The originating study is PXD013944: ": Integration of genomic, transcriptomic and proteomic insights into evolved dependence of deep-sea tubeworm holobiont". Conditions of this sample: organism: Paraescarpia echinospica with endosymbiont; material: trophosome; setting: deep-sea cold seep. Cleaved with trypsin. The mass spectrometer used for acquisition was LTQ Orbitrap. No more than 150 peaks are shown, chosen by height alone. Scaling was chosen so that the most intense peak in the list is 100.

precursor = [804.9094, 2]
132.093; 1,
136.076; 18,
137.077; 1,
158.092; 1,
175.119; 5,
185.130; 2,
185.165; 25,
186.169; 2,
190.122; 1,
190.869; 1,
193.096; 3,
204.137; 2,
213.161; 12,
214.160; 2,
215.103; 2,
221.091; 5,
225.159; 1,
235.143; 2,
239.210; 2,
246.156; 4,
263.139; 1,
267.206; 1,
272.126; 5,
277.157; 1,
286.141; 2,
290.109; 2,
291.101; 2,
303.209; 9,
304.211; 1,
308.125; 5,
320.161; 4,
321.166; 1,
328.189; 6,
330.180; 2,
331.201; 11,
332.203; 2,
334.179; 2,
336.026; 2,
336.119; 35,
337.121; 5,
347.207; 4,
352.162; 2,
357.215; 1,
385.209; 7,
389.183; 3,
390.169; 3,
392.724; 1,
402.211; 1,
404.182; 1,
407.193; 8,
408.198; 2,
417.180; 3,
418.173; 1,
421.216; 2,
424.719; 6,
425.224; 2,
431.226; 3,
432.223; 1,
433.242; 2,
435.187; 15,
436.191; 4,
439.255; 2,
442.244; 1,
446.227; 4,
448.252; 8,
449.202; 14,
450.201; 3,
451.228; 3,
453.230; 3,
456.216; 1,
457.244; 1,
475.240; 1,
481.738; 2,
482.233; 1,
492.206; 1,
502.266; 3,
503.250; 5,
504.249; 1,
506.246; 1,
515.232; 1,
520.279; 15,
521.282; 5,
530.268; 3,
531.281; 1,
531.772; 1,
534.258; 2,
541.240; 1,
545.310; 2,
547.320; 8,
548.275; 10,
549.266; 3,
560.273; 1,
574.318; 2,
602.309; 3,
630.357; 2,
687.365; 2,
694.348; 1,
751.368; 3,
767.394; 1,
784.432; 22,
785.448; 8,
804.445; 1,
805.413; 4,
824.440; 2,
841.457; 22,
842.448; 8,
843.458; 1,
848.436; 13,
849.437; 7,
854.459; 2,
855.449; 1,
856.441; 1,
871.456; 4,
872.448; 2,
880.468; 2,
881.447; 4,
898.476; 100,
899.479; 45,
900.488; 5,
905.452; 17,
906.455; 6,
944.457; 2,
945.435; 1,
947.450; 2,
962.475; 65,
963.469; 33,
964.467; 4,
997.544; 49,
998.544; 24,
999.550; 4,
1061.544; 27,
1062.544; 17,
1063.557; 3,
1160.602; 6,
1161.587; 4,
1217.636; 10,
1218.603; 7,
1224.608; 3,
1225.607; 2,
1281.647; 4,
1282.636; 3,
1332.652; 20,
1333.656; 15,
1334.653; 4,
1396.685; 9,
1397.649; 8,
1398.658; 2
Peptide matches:
1) LVDGYVGGPGM(+15.99)VTTAR, 0.99
Modified residues: oxidation on M11 | Chemical formula: C69H113N19O23S | Theoretical neutral mass: 1607.7977 Da | Precursor error: +4.0 ppm | Bond coverage: 14 of 15 | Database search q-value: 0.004 | Cleavage: one end was not made by the enzyme | Order not shown by the fragments: L1-V2
Peak annotations:
- y(1), 175.119
- y(2), 246.156
- y(3), 347.207
- y(4), 448.252
- y(5), 547.320
- y(6), 694.348
- y(7), 751.368
- y(8), 848.436
- y(8)++, 424.719
- y(9), 905.452
- y(9)++, 453.230
- y(10), 962.475
- y(10)++, 481.738
- y(11), 1061.544
- y(11)++, 531.281
- y(12), 1224.608
- y(13), 1281.647
- b(2), 213.161
- b(3), 328.189
- b(4), 385.209
- b(5), 548.275
- y(1)-NH3, 158.092
- y(3)-NH3, 330.180
- y(4)-NH3, 431.226
- y(6)-CH4SO, 630.357
- y(8)-CH4SO, 784.432
- y(8)-CH4SO++, 392.724
- y(9)-CH4SO, 841.457
- y(10)-CH4SO, 898.476
- y(10)-H2O, 944.457
- y(10)-NH3, 945.435
- y(11)-CH4SO, 997.544
- y(12)-CH4SO, 1160.602
- y(13)-CH4SO, 1217.636
- y(14)-CH4SO, 1332.652
- b(5)-H2O, 530.268
- a(2), 185.165
- a(4), 357.215
- a(5), 520.279
- internal-VDG, 272.126
- internal-GYV, 320.161
- internal-DGY, 336.119
- internal-VDGY, 435.187
- imm(Y), 136.076
- a(2) iso1, 186.169
- internal-GYV iso1, 321.166
- internal-DGY iso1, 337.121
- y(8)++ iso1, 425.224
- internal-VDGY iso1, 436.191
- a(5) iso1, 521.282
- y(8) iso1, 849.437
- y(10)-CH4SO iso1, 899.479
- y(10)-CH4SO iso2, 900.488
- y(9) iso1, 906.455
- y(11)-CH4SO iso1, 998.544
- y(11)-CH4SO iso2, 999.550
- y(11) iso1, 1062.544
- y(12) iso1, 1225.607
- y(14)-CH4SO iso1, 1333.656
- y(14)-CH4SO iso2, 1334.653